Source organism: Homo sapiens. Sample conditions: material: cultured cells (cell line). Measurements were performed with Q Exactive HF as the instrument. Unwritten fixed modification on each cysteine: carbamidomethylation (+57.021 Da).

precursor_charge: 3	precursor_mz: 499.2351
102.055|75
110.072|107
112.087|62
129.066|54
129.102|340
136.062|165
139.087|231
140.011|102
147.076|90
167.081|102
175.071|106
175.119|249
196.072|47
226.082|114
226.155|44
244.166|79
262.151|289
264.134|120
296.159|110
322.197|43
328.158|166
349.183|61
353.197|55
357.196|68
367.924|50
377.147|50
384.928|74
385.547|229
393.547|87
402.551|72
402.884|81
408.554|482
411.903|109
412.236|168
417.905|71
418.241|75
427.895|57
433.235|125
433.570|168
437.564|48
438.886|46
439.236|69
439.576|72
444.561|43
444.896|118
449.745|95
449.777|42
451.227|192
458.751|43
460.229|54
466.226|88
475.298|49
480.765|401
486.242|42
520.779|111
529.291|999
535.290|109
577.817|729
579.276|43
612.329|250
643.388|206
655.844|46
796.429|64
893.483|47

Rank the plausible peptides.
SSS(+79.97)PPPRKTSESR
Confidence: 98%

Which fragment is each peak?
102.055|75 [immonium E]
110.072|107 [?]
112.087|62 [immonium R-NH3]
129.066|54 [?]
129.102|340 [?]
136.062|165 [?]
139.087|231 [?]
140.011|102 [?]
147.076|90 [a2]
167.081|102 [?]
175.071|106 [b2]
175.119|249 [y1]
196.072|47 [?]
226.082|114 [?]
226.155|44 [?]
244.166|79 [?]
262.151|289 [y2]
264.134|120 [?]
296.159|110 [?]
322.197|43 [?]
328.158|166 [?]
349.183|61 [?]
353.197|55 [?]
357.196|68 [?]
367.924|50 [?]
377.147|50 [?]
384.928|74 [?]
385.547|229 [y10^3+]
393.547|87 [?]
402.551|72 [?]
402.884|81 [?]
408.554|482 [?]
411.903|109 [?]
412.236|168 [?]
417.905|71 [?]
418.241|75 [?]
427.895|57 [?]
433.235|125 [?]
433.570|168 [?]
437.564|48 [?]
438.886|46 [?]
439.236|69 [?]
439.576|72 [?]
444.561|43 [?]
444.896|118 [?]
449.745|95 [?]
449.777|42 [?]
451.227|192 [?]
458.751|43 [?]
460.229|54 [?]
466.226|88 [?]
475.298|49 [?]
480.765|401 [y8^2+]
486.242|42 [?]
520.779|111 [y9-NH3^2+]
529.291|999 [y9^2+]
535.290|109 [?]
577.817|729 [y10^2+]
579.276|43 [y5]
612.329|250 [?]
643.388|206 [?]
655.844|46 [y12-H3PO4^2+]
796.429|64 [?]
893.483|47 [?]